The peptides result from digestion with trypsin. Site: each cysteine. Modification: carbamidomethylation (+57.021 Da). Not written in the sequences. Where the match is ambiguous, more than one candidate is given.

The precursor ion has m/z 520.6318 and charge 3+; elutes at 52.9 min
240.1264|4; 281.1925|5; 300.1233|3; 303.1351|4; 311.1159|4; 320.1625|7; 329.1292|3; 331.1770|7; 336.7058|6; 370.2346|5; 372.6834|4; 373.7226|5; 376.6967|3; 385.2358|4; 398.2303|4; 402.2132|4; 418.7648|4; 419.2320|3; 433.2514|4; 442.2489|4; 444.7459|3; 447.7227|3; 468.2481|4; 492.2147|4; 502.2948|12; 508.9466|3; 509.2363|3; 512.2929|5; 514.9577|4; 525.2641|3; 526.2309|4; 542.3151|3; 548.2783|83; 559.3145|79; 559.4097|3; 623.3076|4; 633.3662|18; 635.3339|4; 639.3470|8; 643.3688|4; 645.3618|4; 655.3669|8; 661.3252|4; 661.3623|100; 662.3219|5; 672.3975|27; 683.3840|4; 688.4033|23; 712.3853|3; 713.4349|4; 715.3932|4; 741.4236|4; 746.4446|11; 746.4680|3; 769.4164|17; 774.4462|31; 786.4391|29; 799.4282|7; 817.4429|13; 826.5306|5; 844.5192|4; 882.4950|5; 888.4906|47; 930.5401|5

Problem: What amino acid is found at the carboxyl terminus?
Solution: Lysine (K).

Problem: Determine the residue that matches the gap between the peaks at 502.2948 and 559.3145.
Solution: A difference of 57.0197 is observed; it matches glycine (G), residue mass 57.0215.

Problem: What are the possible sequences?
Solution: YRVELLNIGNQLK
Conf.: 99%
Not ruled out: -

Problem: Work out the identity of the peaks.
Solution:
502.2948 y4
559.3145 y5
672.3975 y6
336.7058 y6^2+
786.4391 y7
419.2320 b3
548.2783 b4
661.3623 b5
774.4462 b6
888.4906 b7
444.7459 b7^2+
655.3669 y6-17
769.4164 y7-17
882.4950 y8-17
402.2132 b3-17
633.3662 a5
746.4446 a6
514.9577 p-17^3+

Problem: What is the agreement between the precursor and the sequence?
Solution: theoretical_mz=520.6350; error=-6.1 ppm.

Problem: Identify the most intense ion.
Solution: For m/z 661.3623, the assignment is b5: the first 5 residues (YRVEL), charge 1+.